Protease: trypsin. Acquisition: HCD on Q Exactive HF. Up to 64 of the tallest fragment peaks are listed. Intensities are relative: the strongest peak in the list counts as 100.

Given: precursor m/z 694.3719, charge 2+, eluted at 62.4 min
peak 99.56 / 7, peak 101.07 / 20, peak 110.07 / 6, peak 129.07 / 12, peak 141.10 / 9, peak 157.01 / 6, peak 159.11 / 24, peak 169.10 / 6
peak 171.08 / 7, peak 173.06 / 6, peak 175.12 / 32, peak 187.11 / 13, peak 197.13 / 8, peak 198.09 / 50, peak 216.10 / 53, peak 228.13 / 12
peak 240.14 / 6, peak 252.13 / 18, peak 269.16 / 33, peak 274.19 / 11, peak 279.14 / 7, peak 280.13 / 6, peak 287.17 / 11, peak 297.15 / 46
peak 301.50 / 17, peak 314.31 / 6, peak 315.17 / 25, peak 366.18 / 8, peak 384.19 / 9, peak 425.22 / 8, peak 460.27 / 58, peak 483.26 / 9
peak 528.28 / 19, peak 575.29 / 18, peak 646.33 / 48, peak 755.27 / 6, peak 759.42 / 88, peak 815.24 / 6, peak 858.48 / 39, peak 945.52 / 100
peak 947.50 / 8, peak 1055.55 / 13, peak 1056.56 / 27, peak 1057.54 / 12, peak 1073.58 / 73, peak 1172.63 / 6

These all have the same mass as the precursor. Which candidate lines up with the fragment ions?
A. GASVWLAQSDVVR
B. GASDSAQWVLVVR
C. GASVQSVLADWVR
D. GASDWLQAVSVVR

C, that is, GASVQSVLADWVR. Matches (b and y ions) = 7 for A, 5 for B, 12 for C and 5 for D.

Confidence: 0.99
Ions assigned: 101.07 is a2 | 129.07 is b2 | 159.11 is internal SV-CO | 169.10 is internal SV-H2O | 175.12 is y1 | 187.11 is internal SV | 198.09 is b3-H2O | 216.10 is b3 | 228.13 is internal VQ | 274.19 is y2 | 287.17 is a4 | 297.15 is b4-H2O | 315.17 is b4 | 425.22 is b5-H2O | 460.27 is y3 | 528.28 is y9-H2O²⁺ | 575.29 is y4 | 646.33 is y5 | 759.42 is y6 | 858.48 is y7 | 945.52 is y8 | 1056.56 is y9-NH3 | 1073.58 is y9